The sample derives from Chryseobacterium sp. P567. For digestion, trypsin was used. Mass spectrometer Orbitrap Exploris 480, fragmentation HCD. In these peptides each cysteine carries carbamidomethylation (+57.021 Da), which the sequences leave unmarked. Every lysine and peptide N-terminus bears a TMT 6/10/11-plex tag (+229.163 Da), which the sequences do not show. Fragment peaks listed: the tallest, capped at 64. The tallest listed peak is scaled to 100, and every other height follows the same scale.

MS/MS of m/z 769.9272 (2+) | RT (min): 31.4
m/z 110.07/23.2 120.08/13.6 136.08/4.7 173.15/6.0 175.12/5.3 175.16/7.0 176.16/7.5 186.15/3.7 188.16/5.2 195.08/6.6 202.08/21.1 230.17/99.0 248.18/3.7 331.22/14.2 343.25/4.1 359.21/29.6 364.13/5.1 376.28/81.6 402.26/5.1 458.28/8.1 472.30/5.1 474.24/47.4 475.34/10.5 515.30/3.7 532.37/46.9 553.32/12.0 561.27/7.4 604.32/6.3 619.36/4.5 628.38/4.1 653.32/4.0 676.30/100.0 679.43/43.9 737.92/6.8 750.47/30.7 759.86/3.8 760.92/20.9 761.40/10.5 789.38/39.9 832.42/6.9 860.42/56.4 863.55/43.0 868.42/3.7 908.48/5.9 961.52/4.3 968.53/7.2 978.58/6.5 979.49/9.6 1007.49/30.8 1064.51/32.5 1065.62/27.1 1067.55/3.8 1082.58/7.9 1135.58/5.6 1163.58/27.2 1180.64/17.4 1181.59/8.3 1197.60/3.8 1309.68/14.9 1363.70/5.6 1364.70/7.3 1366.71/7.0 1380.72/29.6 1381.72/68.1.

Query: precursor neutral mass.
Result 1537.840 Da; calc: (m/z − 1.00728) × 2.

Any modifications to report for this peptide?
No, none to report.

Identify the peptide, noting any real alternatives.
EDSDLAFGVK 0.99

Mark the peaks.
[(120.08, "imm. F"), (230.17, "tag ion"), (331.22, "a1"), (359.21, "b1"), (376.28, "y1"), (474.24, "b2"), (475.34, "y2"), (532.37, "y3"), (561.27, "b3"), (676.30, "b4"), (679.43, "y4"), (750.47, "y5"), (760.92, "parent-H2O++"), (789.38, "b5"), (832.42, "a6"), (860.42, "b6"), (863.55, "y6"), (978.58, "y7"), (979.49, "a7"), (1007.49, "b7"), (1064.51, "b8"), (1065.62, "y8"), (1135.58, "a9"), (1163.58, "b9"), (1180.64, "y9")]

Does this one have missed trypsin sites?
Missed cleavages: none.

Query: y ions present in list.
y1, y2, y3, y4, y5, y6, y7, y8 and y9.

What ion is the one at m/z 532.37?
It is y3 at m/z 532.37: the last 3 residues (GVK), charge 1+.

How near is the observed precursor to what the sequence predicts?
Computed m/z 769.9270, giving +0.3 ppm error.